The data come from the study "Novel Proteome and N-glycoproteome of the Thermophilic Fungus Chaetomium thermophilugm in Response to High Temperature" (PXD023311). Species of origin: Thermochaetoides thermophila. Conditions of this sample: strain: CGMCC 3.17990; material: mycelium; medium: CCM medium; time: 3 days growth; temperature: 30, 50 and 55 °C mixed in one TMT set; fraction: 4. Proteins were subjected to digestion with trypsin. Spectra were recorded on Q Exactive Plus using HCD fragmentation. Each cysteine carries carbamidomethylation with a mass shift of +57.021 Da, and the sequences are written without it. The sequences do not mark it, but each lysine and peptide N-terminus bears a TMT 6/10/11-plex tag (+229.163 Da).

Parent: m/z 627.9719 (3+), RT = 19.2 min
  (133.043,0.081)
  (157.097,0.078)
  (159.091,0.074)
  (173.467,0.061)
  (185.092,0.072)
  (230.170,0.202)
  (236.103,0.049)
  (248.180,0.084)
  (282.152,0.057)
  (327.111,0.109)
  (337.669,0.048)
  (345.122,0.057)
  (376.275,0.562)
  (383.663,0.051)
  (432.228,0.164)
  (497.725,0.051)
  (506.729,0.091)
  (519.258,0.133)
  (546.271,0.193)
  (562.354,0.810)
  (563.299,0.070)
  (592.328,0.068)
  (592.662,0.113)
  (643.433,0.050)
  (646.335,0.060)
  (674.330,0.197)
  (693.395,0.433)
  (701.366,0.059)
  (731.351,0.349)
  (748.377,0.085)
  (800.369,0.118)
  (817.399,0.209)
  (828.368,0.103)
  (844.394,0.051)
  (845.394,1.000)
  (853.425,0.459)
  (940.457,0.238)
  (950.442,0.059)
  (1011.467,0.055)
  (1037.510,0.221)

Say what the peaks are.
376.275: y1 +K
562.354: y2 +W
693.395: y3 +M
853.425: y4 +C
940.457: y5 +S
1037.510: y6 +P
519.258: y6 2+
432.228: b2 +SD
546.271: b3 +N
674.330: b4 +Q
731.351: b5 +G
845.394: b6 +N
828.368: b6-NH3
1011.467: b8-H2O
646.335: a4
817.399: a6
157.097: PS-CO internal
185.092: PS internal
327.111: PSC-H2O internal
345.122: PSC internal
133.043: imm. C(cam)
159.091: imm. W
230.170: cleaved tag

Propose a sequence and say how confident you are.
SDNQGNPSCMWK - very high